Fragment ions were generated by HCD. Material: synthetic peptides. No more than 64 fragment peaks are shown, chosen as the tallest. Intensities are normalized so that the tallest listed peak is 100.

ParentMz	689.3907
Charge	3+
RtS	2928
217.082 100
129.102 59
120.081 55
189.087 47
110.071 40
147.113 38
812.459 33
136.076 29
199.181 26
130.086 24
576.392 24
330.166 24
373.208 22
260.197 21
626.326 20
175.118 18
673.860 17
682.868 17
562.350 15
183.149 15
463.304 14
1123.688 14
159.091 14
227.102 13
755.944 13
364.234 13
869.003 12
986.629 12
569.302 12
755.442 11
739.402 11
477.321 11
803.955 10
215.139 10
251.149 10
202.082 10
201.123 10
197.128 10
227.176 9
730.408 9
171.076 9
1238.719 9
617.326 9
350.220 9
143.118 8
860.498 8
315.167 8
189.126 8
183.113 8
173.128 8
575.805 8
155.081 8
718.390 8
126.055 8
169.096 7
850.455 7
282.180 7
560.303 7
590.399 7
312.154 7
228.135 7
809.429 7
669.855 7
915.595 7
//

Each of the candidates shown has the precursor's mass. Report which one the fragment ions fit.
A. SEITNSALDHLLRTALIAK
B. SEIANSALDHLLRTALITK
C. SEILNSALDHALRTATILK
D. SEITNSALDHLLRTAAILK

Answer: C

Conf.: firm, 99%
Fragment annotation:
110.071: immonium H
129.102: y1-H2O
130.086: y1-NH3
147.113: y1
189.087: a2
197.128: internal TI-H2O
199.181: internal IL-CO
202.082: internal NS
215.139: internal TI
217.082: b2
227.176: internal IL
228.135: internal LN
260.197: y2
312.154: b3-H2O
315.167: internal LNS
330.166: b3
562.350: y10++
755.442: y14++
755.944: y14++ isotope
803.955: y15-NH3++
812.459: y15++
860.498: y16-NH3++
869.003: y16++
915.595: y8
986.629: y9
1123.688: y10
1238.719: y11